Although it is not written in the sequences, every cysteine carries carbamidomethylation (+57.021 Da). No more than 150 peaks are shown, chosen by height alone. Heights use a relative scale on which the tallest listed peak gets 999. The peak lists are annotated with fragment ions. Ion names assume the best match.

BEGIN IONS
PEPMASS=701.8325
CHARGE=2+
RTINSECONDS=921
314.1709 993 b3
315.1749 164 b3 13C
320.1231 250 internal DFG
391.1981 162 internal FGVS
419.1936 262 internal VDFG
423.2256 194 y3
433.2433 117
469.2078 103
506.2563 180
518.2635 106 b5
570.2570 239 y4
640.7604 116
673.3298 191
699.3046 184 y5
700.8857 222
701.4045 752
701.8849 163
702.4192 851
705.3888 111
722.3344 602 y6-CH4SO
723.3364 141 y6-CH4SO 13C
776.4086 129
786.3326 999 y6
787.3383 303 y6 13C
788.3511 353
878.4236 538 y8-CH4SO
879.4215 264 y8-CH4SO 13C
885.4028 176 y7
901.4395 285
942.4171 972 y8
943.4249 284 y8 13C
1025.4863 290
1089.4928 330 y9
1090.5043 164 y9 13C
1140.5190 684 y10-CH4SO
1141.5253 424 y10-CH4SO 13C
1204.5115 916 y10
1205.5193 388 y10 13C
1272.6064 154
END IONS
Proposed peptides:
1. VVDFGVSEM(+15.99)FEK 0.99
PTMs: oxidation on M9; Elemental formula: C63H95N13O21S; Explained intensity: 71%; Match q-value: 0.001; Precursor neutral mass: 1401.650 Da; Order taken from the database: F10-K12

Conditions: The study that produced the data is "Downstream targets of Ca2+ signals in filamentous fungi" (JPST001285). The study asks how calcium signals in hyphae of the filamentous fungus Aspergillus nidulans are passed to downstream targets. GFP- or RFP-tagged calmodulin and the calmodulin-dependent kinases CmkA, CmkB and CmkC were immunoprecipitated, and co-precipitating proteins were identified by LC-MS/MS against an untagged wild type control. This dataset holds two runs from the CmkC pull-down. Sample details: organism: Aspergillus nidulans. Proteins were cut into peptides with trypsin. Instrument used: Q Exactive. Fragmentation used: HCD.